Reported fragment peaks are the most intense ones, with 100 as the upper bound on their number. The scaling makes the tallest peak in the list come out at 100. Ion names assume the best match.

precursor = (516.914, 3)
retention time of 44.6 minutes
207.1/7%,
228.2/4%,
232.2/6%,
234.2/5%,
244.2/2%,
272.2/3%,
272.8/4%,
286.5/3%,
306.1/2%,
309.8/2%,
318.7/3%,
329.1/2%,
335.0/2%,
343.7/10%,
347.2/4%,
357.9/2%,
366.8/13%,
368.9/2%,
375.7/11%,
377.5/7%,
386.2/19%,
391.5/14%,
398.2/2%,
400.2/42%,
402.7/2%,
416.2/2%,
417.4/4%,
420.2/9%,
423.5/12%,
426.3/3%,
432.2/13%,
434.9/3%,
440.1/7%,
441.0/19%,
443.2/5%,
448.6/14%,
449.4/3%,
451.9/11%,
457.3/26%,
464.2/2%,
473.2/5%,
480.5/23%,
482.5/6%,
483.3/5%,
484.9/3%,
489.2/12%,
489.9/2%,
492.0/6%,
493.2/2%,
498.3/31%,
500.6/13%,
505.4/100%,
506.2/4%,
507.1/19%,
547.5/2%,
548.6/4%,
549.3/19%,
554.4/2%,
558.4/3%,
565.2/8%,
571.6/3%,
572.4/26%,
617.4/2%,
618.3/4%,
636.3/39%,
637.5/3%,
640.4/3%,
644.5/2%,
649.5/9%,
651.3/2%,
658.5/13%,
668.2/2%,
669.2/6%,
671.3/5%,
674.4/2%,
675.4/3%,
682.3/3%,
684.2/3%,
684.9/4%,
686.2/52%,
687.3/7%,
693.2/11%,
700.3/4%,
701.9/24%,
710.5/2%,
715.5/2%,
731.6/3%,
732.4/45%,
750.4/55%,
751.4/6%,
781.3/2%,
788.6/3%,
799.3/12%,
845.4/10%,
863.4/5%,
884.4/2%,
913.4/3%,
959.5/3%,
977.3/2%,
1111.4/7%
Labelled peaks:
| m/z | ion |
|---|---|
| 234.2 | y2 |
| 244.2 | b2 |
| 343.7 | b7²⁺ |
| 375.7 | y6²⁺ |
| 400.2 | b8²⁺ |
| 416.2 | b4 |
| 420.2 | y3 |
| 432.2 | y7²⁺ |
| 457.3 | b9²⁺ |
| 473.2 | b5 |
| 489.2 | y8²⁺ |
| 500.6 | b10²⁺ |
| 549.3 | y4 |
| 572.4 | b6 |
| 618.3 | y5-H2O |
| 636.3 | y5 |
| 649.5 | b12-H2O²⁺ |
| 658.5 | b12²⁺ |
| 686.2 | b7 |
| 687.3 | b7 M+1 |
| 693.2 | b13-H2O²⁺ or b13-NH3²⁺ |
| 701.9 | b13²⁺ or y13-H2O²⁺ |
| 732.4 | y6-H2O |
| 750.4 | y6 |
| 751.4 | y6 M+1 |
| 799.3 | b8 |
| 845.4 | y7-H2O |
| 863.4 | y7 |
| 913.4 | b9 |
Possible peptides: {"KN[+0.9840]GN[+0.9840]GVNLNSEWSK": 0.98}
Modified residues: deamidation on N2 and deamidation on N4
Elemental formula: C65H101N19O25
Theoretical neutral mass: 1547.7216 Da
Intensity explained: 51%
Cleavages seen: 10 of 13
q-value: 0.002
Protein match: Uncharacterized protein (NPIL_72661, A0A8X6MMH5)
Residues: 885-898
Observed mass: 1547.720 Da
Order not fixed by the main ion series: K1-N2, G3-N4, S13-K14

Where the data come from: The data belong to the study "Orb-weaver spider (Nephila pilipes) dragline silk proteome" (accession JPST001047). The material is from Nephila pilipes. Experimental condition: material: dragline silk. Digestion: trypsin. The data come from LTQ Orbitrap. Fragments were measured at unit resolution, so match them within 0.5 m/z.